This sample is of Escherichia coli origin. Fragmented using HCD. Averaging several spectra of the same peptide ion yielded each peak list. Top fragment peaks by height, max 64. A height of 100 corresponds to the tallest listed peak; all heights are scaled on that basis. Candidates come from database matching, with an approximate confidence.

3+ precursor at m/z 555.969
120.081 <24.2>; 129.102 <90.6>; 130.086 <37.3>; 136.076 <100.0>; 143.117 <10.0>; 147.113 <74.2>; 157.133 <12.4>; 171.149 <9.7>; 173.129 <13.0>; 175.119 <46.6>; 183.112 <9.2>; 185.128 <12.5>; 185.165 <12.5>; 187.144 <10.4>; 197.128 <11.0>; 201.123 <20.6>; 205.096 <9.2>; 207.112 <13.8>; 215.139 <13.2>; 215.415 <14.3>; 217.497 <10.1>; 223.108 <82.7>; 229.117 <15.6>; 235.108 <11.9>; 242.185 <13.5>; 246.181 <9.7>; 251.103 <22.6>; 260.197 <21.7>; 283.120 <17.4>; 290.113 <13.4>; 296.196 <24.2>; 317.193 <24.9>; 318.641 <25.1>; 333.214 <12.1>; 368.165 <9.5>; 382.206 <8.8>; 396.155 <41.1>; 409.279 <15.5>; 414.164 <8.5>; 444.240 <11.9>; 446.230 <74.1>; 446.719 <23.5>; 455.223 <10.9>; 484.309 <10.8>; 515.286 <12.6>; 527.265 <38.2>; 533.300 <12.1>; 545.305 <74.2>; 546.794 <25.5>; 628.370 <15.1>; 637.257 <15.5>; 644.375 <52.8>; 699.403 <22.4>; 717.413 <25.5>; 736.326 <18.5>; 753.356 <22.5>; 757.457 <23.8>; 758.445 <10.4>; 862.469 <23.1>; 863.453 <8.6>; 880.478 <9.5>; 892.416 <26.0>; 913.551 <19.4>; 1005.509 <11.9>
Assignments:
175.119	y1
317.193	y3
446.230	y4
545.305	y5
644.375	y6
757.457	y7
913.551	y8
753.356	b7
455.223	b8 2+
283.120	b5-H2O 2+
637.257	b6-NH3
318.641	b6-H2O 2+
736.326	b7-NH3
892.416	b8-NH3
446.719	b8-NH3 2+
1005.509	b9-NH3
Peptide call: QTESHAVK[+27.9949]IVVEAAR
Probability correct: 99%
Runners-up: none close
Mods: formylation on K8
Matched intensity: 32%
Bonds covered: 7 of 14
Protein: Uridine phosphorylase (udp, P12758)
Residues: 236-250
Taxon: Escherichia coli